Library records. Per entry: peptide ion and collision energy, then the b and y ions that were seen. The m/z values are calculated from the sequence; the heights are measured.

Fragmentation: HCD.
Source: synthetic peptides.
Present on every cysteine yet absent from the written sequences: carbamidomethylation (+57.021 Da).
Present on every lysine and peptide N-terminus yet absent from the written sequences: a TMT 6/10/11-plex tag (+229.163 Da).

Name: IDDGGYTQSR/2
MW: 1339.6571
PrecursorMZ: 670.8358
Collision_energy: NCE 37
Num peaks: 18
175.12 38 y1
262.15 8 y2
343.25 28 b1
390.21 6 y3
458.28 51 b2
491.26 5 y4
573.31 74 b3
630.33 6 b4
654.32 2 y5
687.35 38 b5
711.34 4 y6
768.36 100 y7
850.41 30 b6
883.39 41 y8
951.46 13 b7
998.42 27 y9
1079.52 7 b8
1166.55 8 b9

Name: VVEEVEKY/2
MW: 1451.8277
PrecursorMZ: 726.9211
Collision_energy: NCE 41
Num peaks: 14
329.24 100 b1
384.23 3 y4++
428.31 40 b2
513.27 3 y6++
539.34 41 y2
557.35 51 b3
668.38 23 y3
686.39 68 b4
767.45 13 y4
785.46 21 b5
896.49 11 y5
914.50 18 b6
1025.54 6 y6
1124.60 9 y7

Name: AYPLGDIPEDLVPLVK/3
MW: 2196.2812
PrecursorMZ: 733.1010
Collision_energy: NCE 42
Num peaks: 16
301.21 15 b1
343.24 10 y4++
376.28 42 y1
464.27 37 b2
475.34 33 y2
561.32 2 b3
588.43 17 y3
674.41 7 b4
685.48 81 y4
731.43 4 b5
733.94 2 y11++
784.55 3 y5
846.46 100 b6
959.54 33 b7
1300.66 9 b10
1413.75 1 b11

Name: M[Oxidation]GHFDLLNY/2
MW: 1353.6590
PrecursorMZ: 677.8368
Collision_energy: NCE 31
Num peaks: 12
182.08 2 y1
296.12 5 y2
359.68 3 b4++
417.19 100 b5++
473.74 48 b6++
530.28 8 b7++
571.29 8 b3
587.30 6 b8++
718.35 3 b4
833.38 10 b5
946.47 8 b6
1059.55 4 b7

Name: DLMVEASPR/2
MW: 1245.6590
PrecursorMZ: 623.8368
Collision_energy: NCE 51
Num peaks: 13
175.12 31 y1
272.17 20 y2
345.20 100 b1
359.20 6 y3
395.20 1 y7++
430.24 8 y4
458.28 72 b2
559.28 2 y5
589.32 75 b3
658.35 2 y6
688.39 21 b4
817.43 11 b5
902.48 3 y8

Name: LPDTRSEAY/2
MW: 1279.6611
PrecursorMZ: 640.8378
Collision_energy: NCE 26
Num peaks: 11
182.08 2 y1
253.12 2 y2
343.25 27 b1
406.75 4 b5++
450.26 1 b6++
514.78 10 b7++
550.30 8 b8++
555.33 78 b3
656.38 1 b4
726.34 100 y6
938.42 42 y8

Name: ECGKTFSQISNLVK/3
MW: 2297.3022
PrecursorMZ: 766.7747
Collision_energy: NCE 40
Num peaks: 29
359.21 24 b1
376.28 100 y1
467.27 12 b4++
475.34 48 y2
517.79 14 b5++
519.24 10 b2
576.26 7 b3
588.43 22 y3
591.32 19 b6++
634.84 34 b7++
698.87 77 b8++
702.47 17 y4
755.41 24 b9++
789.50 46 y5
798.93 21 b10++
855.95 45 b11++
902.59 17 y6
912.49 12 b12++
933.52 6 b4
970.56 5 y13++
1030.65 5 y7
1034.57 5 b5
1117.68 8 y8
1181.64 5 b6
1264.75 5 y9
1268.67 5 b7
1365.79 4 y10
1396.73 5 b8
1509.81 2 b9

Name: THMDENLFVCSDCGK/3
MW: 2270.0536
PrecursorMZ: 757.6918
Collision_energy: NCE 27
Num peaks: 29
297.17 3 y3++
357.68 4 b4++
376.28 4 y1
398.20 1 y5++
422.20 4 b5++
433.30 17 y2
468.28 2 b2
478.21 15 y6++
479.22 74 b6++
527.75 5 y7++
535.76 100 b7++
593.33 18 y3
599.32 2 b3
601.28 3 y8++
609.29 34 b8++
658.83 11 b9++
708.35 14 y4
714.34 2 b4
738.84 2 b10++
795.39 22 y5
839.87 2 b12++
843.39 2 b5
955.42 28 y6
957.43 7 b6
1054.49 12 y7
1070.51 6 b7
1201.55 4 y8
1217.58 6 b8
1316.65 4 b9